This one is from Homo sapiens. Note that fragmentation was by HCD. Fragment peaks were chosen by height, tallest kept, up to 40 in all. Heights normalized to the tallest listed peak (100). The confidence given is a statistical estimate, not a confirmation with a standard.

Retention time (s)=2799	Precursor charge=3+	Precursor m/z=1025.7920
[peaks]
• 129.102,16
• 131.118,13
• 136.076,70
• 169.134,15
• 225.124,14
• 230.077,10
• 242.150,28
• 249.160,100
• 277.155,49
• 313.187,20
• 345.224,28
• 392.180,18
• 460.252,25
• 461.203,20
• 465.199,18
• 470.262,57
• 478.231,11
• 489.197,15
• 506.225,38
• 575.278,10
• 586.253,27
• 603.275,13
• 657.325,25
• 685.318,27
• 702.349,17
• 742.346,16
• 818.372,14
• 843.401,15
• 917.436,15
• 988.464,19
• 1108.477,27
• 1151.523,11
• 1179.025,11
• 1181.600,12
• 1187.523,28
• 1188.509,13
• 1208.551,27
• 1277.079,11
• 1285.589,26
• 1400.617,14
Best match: YIDNPVGTGFSFTDDTHGYAVNEDDVAR (99%)
Elemental formula: C134H191N35O49
Calculated monoisotopic mass: 3074.3530 Da
Precursor mass error: +0.4 ppm
Bonds covered: 14 of 27
Taxon: Homo sapiens
Measured neutral mass: 3074.354 Da
Ion assignments: y3 = 345.22 | y4 = 460.25 | y5 = 575.28 | y7 = 818.37 | y9 = 988.46 | y11 = 1208.55 | y20++ = 1108.48 | y22++ = 1187.52 | y24++ = 1285.59 | b2 = 277.16 | b3 = 392.18 | b4 = 506.23 | b5 = 603.28 | b6 = 702.35 | b9 = 917.44 | b11 = 1151.52 | y24-NH3++ = 1277.08 | b4-NH3 = 489.20 | b5-NH3 = 586.25 | b6-NH3 = 685.32 | b7-NH3 = 742.35 | b8-NH3 = 843.40 | a2 = 249.16 | a4 = 478.23 | int(DN) = 230.08 | imm(Y) = 136.08